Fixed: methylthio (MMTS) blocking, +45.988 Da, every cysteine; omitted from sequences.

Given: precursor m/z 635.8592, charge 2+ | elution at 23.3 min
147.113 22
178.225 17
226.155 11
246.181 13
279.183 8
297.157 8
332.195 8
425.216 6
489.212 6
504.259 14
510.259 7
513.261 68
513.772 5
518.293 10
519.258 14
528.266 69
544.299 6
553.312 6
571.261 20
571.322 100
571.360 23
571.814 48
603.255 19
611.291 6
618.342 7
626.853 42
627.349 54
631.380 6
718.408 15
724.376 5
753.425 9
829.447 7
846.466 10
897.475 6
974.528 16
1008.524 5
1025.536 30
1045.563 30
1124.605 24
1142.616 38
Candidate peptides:
1. KPAQQSLGSQVK - confident, 99%
Modifications: none | Chemical formula: C54H95N17O18 | Precursor error: -0.2 ppm | Share of listed intensity explained: 51% | Bonds covered: 10 of 11 | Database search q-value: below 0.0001 | Protein: Homeobox protein CDX-2 (Cdx2, P43241) | Protein positions: 170-181 | Organism: Mus musculus | Order taken from the database: G8-S9
Fragment matches: 147.11 is y1+, 226.16 is b2+, 246.18 is y2+, 279.18 is b3-H2O+, 297.16 is int(PAQ), 425.22 is int(PAQQ), 518.29 is y5+, 553.31 is b5+, 571.81 is y11++, 626.85 is precursor-H2O++, 627.35 is precursor-NH3++, 631.38 is y6+, 718.41 is y7+, 753.43 is b7+, 829.45 is y8-NH3+, 846.47 is y8+, 897.48 is b9+, 974.53 is y9+, 1025.54 is b10+, 1045.56 is y10+, 1124.61 is b11+, 1142.62 is y11+

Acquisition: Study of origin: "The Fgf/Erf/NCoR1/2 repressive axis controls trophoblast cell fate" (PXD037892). The sample was obtained from Mus musculus. Conditions of this sample: strain: TSGFP trophoblast stem cell line; material: trophoblast stem cells; genotype: Tbl1x-3xFlag overexpression; treatment: PD0325901; dose: 3 µM; extract: anti-FLAG co-immunoprecipitation of nuclear extract, on-bead digest; method: Orbitrap Fusion Lumos. Proteins were proteolysed with trypsin. Ion dissociation was performed by HCD.